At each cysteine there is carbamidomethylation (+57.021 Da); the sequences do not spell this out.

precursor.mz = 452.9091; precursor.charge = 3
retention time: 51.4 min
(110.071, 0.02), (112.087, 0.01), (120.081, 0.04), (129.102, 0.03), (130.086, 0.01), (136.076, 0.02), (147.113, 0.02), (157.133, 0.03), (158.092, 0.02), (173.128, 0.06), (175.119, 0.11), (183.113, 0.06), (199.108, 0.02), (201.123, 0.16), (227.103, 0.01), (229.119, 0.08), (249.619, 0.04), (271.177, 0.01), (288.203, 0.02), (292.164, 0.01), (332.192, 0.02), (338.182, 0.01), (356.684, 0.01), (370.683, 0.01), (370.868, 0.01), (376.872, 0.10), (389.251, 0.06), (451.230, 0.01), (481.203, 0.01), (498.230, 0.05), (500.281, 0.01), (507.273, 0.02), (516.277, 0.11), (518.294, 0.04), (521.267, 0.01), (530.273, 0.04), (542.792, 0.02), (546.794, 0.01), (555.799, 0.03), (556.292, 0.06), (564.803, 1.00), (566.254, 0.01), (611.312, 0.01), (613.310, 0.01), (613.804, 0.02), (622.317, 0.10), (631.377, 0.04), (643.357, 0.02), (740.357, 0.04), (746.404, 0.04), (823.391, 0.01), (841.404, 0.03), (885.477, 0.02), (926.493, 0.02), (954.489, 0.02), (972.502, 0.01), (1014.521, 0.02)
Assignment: IDPERDIETIR, very high, 99%
PTMs: none; Molecular formula: C57H97N17O21; Share of listed intensity explained: 77%; Bond coverage: 9 of 10; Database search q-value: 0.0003
Peak labels: 112.087 is Imm-R-NH3, 158.092 is y1-NH3+, 175.119 is y1+, 199.108 is int. PE-CO, 201.123 is a2+, 227.103 is int. PE, 229.119 is b2+, 271.177 is y2-NH3+, 288.203 is y2+, 376.872 is y9+++, 389.251 is y3+, 498.230 is int. DPER, 500.281 is y4-H2O+, 507.273 is y8-H2O++, 516.277 is y8++, 518.294 is y4+, 555.799 is y9-H2O++, 556.292 is y9-NH3++, 564.803 is y9++, 611.312 is b5+, 613.310 is y10-H2O++, 613.804 is y10-NH3++, 622.317 is y10++, 631.377 is y5+, 740.357 is int. PERDIE, 746.404 is y6+, 885.477 is y7-NH3+, 1014.521 is y8-NH3+

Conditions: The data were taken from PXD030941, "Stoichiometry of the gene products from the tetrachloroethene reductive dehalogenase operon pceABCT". The sample under study is from Dehalobacter restrictus. The protease used was trypsin. Instrument: Orbitrap Exploris 480; fragmentation: HCD.